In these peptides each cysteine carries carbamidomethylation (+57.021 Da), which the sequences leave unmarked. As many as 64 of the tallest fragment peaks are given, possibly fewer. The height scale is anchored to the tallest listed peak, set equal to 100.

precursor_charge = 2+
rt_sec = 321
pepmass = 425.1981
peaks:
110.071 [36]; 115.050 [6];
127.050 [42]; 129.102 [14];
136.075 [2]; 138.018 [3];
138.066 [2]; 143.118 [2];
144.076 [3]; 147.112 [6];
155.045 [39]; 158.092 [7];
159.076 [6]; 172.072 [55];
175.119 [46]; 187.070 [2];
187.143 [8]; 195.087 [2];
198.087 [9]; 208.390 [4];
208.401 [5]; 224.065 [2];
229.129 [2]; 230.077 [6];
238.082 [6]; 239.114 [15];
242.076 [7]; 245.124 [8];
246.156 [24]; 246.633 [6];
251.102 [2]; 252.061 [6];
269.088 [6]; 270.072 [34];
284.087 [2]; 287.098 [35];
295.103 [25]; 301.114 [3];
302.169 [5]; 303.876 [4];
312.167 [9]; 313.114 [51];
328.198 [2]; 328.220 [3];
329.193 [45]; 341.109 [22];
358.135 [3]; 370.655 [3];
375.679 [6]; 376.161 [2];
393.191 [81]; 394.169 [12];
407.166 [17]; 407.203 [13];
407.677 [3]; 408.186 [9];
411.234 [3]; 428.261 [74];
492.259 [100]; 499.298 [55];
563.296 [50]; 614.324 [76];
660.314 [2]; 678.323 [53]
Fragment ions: 175.119 (y1 +R) | 246.156 (y2 +A) | 393.191 (y3 +M(+15.99)) | 492.259 (y4 +V) | 246.633 (y4^2) | 563.296 (y5 +A) | 678.323 (y6 +D) | 172.072 (b2 +GN) | 287.098 (b3 +D) | 358.135 (b4 +A) | 158.092 (y1-NH3) | 229.129 (y2-NH3) | 329.193 (y3-CH4SO) | 376.161 (y3-NH3) | 428.261 (y4-CH4SO) | 499.298 (y5-CH4SO) | 614.324 (y6-CH4SO) | 660.314 (y6-H2O) | 155.045 (b2-NH3) | 269.088 (b3-H2O) | 270.072 (b3-NH3) | 341.109 (b4-NH3) | 144.076 (a2) | 159.076 (int(DA-CO)) | 187.070 (int(DA)) | 230.077 (int(ND)) | 301.114 (int(NDA))
Putative peptide: GNDAVM(+15.99)AR
Match probability: 0.99
Mods: oxidation on M6; Precursor error: +0.7 ppm; Matched intensity: 70%; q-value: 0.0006; Neutral mass: 848.382 Da; Order taken from the database: G1-N2

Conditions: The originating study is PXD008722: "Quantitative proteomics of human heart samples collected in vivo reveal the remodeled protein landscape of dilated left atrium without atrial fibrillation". The sample is from Homo sapiens. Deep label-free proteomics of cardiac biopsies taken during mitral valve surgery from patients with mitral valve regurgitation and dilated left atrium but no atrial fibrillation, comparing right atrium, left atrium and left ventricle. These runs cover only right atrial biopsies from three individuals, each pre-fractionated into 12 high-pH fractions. Digest: trypsin. Note that the data were acquired on Q Exactive with HCD fragmentation.